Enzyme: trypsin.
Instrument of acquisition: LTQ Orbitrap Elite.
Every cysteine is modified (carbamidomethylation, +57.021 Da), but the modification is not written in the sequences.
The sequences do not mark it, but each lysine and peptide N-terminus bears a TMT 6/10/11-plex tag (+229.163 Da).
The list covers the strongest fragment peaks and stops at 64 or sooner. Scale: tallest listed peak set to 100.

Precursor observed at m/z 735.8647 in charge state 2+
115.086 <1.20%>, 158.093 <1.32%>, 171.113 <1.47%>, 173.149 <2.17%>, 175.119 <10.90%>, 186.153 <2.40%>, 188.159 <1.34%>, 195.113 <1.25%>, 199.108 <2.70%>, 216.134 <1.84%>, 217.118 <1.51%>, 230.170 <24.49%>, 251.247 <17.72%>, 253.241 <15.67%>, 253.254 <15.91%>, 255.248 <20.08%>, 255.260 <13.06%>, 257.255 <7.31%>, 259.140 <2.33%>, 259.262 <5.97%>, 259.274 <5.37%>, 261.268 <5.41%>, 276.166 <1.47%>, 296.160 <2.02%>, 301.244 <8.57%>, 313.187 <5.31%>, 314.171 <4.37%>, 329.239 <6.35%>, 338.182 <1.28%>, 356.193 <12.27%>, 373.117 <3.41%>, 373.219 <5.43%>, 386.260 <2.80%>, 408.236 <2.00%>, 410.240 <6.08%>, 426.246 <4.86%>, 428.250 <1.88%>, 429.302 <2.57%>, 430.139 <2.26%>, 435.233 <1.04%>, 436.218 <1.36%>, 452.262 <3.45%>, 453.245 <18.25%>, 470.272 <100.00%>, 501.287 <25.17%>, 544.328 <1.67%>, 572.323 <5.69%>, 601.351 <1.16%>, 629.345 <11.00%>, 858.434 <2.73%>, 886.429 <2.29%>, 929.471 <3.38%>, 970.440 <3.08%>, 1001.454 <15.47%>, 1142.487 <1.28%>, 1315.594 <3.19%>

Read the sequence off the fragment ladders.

The neutral mass of the precursor (m/z 735.8647, 2+) is 1469.715 Da.

The y-ion series, read from the C-terminus, with a start of 19.018 (water plus a proton):
y1 175.119: +156.101 = R
y2 276.166: +101.047 = T
y3 373.219: +97.053 = P
y4 470.272: +97.053 = P
y ion 970.440: +500.168 = an unresolved gap
y ion 1142.487: +172.047 = perhaps D + G (order unknown)
Remaining mass between the last y ion and MH+: 328.24 = V with the terminal +229.16

The b series is read from the N-terminus and starts from a proton (1.007):
b1 329.239: +328.232 = V with the terminal +229.16
b2 386.260: +57.021 = G
b3 501.287: +115.027 = D
b4 572.323: +71.036 = A
b5 629.345: +57.022 = G
b7 886.429: +257.084 = perhaps C(+57.02) + P, or E + Q (order unknown)
b8 1001.454: +115.025 = D

That gives VGDAG(257.084 Da)DPPTR; these steps do not settle the rest.

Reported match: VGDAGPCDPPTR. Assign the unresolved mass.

257.084 = PC[Carbamidomethyl] (calculated 257.083)
Its calculated mass is 1469.714 Da, and the precursor gives 1469.715.

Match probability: 99%
Labelled peaks: y4 at 470.27, b3 at 501.29, tag ion at 230.17, y4-17 at 453.25, b8 at 1001.45, y3-17 at 356.19, b5 at 629.35, y1 at 175.12, a1 at 301.24, b1 at 329.24, b4 at 572.32, y3 at 373.22, y4-18 at 452.26, PCD internal at 373.12, y9 at 970.44, b2 at 386.26, a7 at 858.43, PT internal at 199.11, y2-17 at 259.14, b7 at 886.43, GPCD internal at 430.14, PPT internal at 296.16, a4 at 544.33, PT-28 internal at 171.11, y2 at 276.17, y1-17 at 158.09, y11 at 1142.49, PP internal at 195.11, a5 at 601.35